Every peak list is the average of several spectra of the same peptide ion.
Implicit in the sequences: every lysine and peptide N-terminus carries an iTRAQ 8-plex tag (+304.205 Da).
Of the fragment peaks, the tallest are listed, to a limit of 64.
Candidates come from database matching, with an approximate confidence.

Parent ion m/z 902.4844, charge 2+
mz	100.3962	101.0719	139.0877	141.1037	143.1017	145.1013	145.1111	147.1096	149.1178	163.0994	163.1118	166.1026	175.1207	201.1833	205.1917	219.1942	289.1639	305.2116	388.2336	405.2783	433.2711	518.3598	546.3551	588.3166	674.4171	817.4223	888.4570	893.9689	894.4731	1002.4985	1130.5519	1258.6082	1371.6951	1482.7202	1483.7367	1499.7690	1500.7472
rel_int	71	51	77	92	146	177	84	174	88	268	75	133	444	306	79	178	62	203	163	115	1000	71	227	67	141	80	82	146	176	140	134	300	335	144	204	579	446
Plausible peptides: {"QLQQNATQAEVNR": "99%"}
Modifications: only the fixed ones | Elemental formula: C67[13C]7H126N25[15N]O26 | Calculated monoisotopic mass: 1802.9542 Da | Backbone bonds with an ion: 10 of 12 | From protein: Uncharacterized protein YpfJ (ypfJ, P64429) | Organism: Escherichia coli | Order taken from the database: T7-Q8, A9-E10
Interpreted peaks:
ion	m/z
b1	433.2711
y1	175.1207
y12	1371.6951
y11	1258.6082
b2	546.3551
cleaved tag	305.2116
precursor-NH3²⁺ isotope	894.4731
y3	388.2336
precursor-NH3²⁺	893.9689
b3	674.4171
y9	1002.4985
y10	1130.5519
a1	405.2783
y8	888.4570
y7	817.4223
a2	518.3598
y5	588.3166
y2	289.1639
imm. Q	101.0719

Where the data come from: organism=Escherichia coli. The method of fragmentation was HCD.